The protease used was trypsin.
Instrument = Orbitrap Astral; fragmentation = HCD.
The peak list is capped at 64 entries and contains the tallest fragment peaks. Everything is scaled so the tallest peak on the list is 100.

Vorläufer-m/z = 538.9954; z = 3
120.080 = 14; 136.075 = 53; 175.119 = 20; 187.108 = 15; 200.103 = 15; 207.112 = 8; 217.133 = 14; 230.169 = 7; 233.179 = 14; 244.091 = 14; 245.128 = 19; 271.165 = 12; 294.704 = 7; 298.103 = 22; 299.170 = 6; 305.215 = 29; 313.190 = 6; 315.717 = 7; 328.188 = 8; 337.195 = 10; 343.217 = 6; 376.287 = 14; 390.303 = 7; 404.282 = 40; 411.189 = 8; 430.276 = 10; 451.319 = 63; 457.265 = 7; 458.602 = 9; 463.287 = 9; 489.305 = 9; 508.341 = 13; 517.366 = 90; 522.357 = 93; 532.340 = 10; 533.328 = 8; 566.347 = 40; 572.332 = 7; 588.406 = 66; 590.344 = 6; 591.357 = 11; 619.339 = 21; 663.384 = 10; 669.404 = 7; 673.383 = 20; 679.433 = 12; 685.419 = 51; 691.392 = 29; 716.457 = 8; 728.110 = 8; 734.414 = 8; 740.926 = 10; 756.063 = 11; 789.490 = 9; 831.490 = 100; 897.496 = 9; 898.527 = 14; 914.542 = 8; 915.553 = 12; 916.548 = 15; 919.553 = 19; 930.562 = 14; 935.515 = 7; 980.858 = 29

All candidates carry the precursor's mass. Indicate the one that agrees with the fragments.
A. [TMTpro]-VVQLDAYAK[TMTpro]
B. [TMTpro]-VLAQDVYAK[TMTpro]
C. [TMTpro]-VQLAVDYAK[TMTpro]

B.

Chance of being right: 99%
Assignments: 136.075 (immonium Y) | 200.103 (int(AQ)) | 244.091 (int(QD)) | 305.215 (cleaved tag) | 313.190 (int(LAQ)) | 343.217 (y3 2+) | 376.287 (a1) | 404.282 (b1) | 451.319 (y1) | 517.366 (b2) | 522.357 (y2) | 588.406 (b3) | 685.419 (y3) | 716.457 (b4) | 831.490 (b5) | 930.562 (b6)